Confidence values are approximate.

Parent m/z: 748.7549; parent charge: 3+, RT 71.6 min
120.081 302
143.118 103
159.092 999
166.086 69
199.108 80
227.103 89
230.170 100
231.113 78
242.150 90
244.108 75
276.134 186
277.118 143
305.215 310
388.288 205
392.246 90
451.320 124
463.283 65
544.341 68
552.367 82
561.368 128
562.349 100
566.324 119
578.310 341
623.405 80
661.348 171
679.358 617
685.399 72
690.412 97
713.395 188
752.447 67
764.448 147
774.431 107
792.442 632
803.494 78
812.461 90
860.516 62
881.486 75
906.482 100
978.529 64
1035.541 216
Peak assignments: 120.08 = imm(F), 159.09 = imm(W), 166.09 = y1, 242.15 = int IQ, 244.11 = int WG, 276.13 = y2-18, 277.12 = y2-17, 305.22 = whole tag, 392.25 = b1, 463.28 = b2, 544.34 = int K[+304.2071]E-18, 561.37 = int QK[+304.2071], 562.35 = int K[+304.2071]E, 578.31 = b3, 661.35 = b4-18, 679.36 = b4, 690.41 = int QK[+304.2071]E, 764.45 = a5, 774.43 = b5-18, 792.44 = b5, 803.49 = int IQK[+304.2071]E, 978.53 = b6, 1035.54 = b7
Shortlist:
1) [+304.2071]-SADTLWGIQK[+304.2071]ELQF (almost certain)
Elemental formula: C91[13C]14H164N20[15N]4O29; Theoretical neutral mass: 2243.2447 Da; Explained intensity: 75%; Cleavages seen: 8 of 13; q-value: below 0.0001; Protein match: L-lactate dehydrogenase A chain (LDHA, P00338); Position in protein: 319-332; Species: Homo sapiens; Precursor neutral mass: 2243.243 Da

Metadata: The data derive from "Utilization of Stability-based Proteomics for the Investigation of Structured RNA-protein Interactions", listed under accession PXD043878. This one is from Homo sapiens. The sample: strain: LNCaP; material: nuclear lysate. The sample was digested using trypsin. The mass spectrometer used was Orbitrap Exploris 480, with HCD as the fragmentation method.